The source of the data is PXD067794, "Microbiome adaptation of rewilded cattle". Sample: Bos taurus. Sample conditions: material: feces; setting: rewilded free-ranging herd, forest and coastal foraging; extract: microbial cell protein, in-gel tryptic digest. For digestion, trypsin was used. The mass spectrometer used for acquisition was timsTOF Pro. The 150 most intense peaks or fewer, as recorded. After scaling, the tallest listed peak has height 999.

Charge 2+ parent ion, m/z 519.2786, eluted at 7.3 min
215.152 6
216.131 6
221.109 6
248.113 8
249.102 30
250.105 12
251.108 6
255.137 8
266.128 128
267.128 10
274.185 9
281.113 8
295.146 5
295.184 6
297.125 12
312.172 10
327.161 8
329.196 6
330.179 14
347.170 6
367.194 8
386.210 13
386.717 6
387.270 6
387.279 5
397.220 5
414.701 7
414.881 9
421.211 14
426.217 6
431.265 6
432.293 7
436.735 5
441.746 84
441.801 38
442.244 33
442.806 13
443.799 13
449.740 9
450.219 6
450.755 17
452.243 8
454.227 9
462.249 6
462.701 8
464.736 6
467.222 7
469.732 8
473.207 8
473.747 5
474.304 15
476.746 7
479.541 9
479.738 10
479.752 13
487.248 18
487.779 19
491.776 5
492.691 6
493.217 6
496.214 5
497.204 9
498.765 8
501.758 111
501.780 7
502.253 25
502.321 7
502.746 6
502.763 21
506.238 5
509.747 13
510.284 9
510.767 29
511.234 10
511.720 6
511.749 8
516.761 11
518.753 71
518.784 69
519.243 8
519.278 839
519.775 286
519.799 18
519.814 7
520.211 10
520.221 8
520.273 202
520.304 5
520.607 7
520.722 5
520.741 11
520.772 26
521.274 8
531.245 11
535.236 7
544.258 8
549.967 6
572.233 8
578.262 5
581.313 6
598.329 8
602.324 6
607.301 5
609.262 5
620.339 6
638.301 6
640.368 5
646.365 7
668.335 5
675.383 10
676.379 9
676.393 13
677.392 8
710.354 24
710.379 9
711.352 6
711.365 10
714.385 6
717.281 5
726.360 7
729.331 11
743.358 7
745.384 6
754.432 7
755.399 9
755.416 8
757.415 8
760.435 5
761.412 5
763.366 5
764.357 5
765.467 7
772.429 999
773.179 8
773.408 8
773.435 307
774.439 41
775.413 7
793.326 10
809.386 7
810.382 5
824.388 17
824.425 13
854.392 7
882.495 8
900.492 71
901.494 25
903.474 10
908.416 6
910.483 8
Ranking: unidentified